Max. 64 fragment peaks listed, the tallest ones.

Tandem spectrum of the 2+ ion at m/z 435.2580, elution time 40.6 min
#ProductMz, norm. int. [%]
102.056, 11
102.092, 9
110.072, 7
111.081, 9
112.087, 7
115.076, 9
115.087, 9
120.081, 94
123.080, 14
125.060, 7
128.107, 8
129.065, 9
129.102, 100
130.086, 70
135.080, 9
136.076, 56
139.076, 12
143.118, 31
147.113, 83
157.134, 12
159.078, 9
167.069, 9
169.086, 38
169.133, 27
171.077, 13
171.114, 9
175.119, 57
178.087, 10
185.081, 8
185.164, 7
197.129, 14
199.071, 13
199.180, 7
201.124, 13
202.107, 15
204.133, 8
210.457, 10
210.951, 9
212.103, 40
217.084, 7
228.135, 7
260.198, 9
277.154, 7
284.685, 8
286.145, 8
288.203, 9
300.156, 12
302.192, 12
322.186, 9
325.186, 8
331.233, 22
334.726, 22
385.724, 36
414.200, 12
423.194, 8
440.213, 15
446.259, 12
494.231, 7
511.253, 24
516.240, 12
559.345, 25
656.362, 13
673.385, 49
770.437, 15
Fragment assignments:
y1	147.11
y2	260.20
y3	331.23
y4	446.26
y5	559.35
y6	673.39
y7	770.44
y7++	385.72
b2	197.13
y1-H2O	129.10
y1-NH3	130.09
y6-NH3	656.36
a2	169.13
int. LDA	300.16
int. PNL	325.19
int. NLDA	414.20
int. PNLD	440.21
int. PNLDA	511.25
What it could be:
1) VPNLDALK [secure]
Chemical formula: C39H68N10O12; Theoretical neutral mass: 868.5018 Da; Precursor error: -0.4 ppm; Explained intensity: 44%; Cleavages seen: 7 of 7; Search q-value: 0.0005; Source protein: Uncharacterized protein (PHATRDRAFT_49618, B7GB85); Observed mass: 868.501 Da; Residues whose order the peaks leave open: none

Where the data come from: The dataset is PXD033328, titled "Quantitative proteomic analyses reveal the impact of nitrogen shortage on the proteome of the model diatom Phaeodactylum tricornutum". The sample was obtained from Phaeodactylum tricornutum. 20 µg protein stacked in NuPAGE gel, in-gel trypsin digestion, tip-based strong cation exchange into 4 fractions, C18 desalting; nanoLC (Reprosil C18, 140 min gradient) on Q Exactive HF, data-dependent MS/MS. The digest was prepared with trypsin. Spectra from Q Exactive HF, fragmentation method HCD.